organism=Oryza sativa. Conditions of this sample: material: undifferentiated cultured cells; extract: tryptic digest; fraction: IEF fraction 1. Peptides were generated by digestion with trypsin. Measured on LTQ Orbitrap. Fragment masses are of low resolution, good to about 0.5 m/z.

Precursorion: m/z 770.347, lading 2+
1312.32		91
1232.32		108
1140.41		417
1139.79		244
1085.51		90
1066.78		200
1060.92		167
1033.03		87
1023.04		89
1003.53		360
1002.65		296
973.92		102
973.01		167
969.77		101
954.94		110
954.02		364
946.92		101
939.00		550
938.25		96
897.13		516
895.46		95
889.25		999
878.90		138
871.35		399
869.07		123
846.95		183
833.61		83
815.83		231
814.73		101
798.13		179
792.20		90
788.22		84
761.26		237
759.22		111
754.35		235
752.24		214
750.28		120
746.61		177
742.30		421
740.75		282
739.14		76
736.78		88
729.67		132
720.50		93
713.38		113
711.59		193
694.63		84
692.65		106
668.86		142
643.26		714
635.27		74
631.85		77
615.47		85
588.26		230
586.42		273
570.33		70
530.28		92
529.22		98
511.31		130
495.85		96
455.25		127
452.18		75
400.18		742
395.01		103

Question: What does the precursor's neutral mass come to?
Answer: 1538.679 Da = 2 × (m/z − 1.00728).

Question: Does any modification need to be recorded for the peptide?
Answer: Yes, the peptide bears carbamidomethylation on C1.

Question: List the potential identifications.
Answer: {"C[Carbamidomethyl]FFDVEVGGEPAGR": 0.99}

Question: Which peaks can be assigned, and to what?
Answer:
ion	m/z
y4	400.18
y5	529.22
y7	643.26
y8	742.30
y9	871.35
y11	1085.51
b3	455.25
b4	570.33
b6	798.13
b10	1140.41
precursor-H2O++	761.26

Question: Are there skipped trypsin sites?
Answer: The peptide contains none.